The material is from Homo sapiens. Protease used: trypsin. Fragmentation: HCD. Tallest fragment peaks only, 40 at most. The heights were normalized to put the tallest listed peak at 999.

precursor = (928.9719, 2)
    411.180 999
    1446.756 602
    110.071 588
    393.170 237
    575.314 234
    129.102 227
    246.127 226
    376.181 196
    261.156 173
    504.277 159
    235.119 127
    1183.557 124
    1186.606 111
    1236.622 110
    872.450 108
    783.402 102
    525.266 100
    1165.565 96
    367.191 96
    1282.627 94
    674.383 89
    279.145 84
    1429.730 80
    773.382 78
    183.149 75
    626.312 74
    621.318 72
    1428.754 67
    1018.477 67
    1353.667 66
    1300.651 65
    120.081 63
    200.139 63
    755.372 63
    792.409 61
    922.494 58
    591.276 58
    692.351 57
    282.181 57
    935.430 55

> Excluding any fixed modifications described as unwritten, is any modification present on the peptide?
Yes. Modification entry: carbamidomethylation on C1.

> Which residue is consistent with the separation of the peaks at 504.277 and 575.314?
Delta = 71.037; match: alanine (A) (residue mass 71.037).

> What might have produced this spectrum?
{"C[Carbamidomethyl]LHPLANETFVAKDNK": "99%"}

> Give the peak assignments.
immonium H at 110.071; immonium F at 120.081; y_1-H2O at 129.102; internal AK at 200.139; internal HP at 235.119; a_2 at 246.127; y_2 at 261.156; internal PLA at 282.181; y_3 at 376.181; b_3-H2O at 393.170; b_3 at 411.180; y_4 at 504.277; internal PLANE at 525.266; y_5 at 575.314; b_5 at 621.318; internal PLANET at 626.312; y_6 at 674.383; b_6 at 692.351; y_14-H2O^2 at 783.402; y_14^2 at 792.409; y_8 at 922.494; b_8 at 935.430; b_9-H2O at 1018.477; b_10 at 1183.557; y_11 at 1236.622; b_11 at 1282.627; b_12 at 1353.667; y_13-H2O at 1428.754; y_13-NH3 at 1429.730; y_13 at 1446.756

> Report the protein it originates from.
Four and a half LIM domains protein 1 (FHL1, Q13642), residues 71 to 86.